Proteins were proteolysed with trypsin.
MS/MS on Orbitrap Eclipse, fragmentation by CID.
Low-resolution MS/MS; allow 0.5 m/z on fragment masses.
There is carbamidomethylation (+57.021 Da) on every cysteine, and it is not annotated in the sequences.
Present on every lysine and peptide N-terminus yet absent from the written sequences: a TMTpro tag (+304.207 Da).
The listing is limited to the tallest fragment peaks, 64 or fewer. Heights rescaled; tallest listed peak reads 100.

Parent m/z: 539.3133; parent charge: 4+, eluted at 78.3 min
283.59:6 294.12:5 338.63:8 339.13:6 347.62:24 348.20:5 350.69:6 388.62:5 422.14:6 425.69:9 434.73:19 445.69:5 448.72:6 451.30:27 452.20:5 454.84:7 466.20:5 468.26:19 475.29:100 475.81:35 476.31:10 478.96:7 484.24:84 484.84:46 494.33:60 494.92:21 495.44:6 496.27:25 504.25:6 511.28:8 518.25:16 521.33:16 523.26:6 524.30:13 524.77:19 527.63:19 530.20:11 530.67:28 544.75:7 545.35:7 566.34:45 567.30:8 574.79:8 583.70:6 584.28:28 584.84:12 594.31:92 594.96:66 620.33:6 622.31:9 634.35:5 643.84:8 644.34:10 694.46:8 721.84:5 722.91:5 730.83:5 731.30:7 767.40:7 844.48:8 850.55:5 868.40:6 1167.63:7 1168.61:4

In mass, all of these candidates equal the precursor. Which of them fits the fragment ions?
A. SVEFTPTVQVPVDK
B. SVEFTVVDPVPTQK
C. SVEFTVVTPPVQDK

The answer is SVEFTVVTPPVQDK, option C.

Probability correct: 99%
Fragment matches: 594.31 [y8²⁺] | 484.24 [b6²⁺] | 494.33 [y6²⁺] | 566.34 [y2] | 584.28 [b8²⁺] | 451.30 [y1] | 347.62 [y3²⁺] | 524.77 [b7-H2O²⁺] | 644.34 [y9²⁺] | 694.46 [y3 or y10²⁺] | 567.30 [y2 13C] | 1167.63 [b8] | 767.40 [b4] | 544.75 [y7²⁺] | 868.40 [b5] | 620.33 [b3] | 730.83 [b11²⁺] | 452.20 [y1 13C] | 850.55 [b5-H2O] | 1168.61 [b8 13C]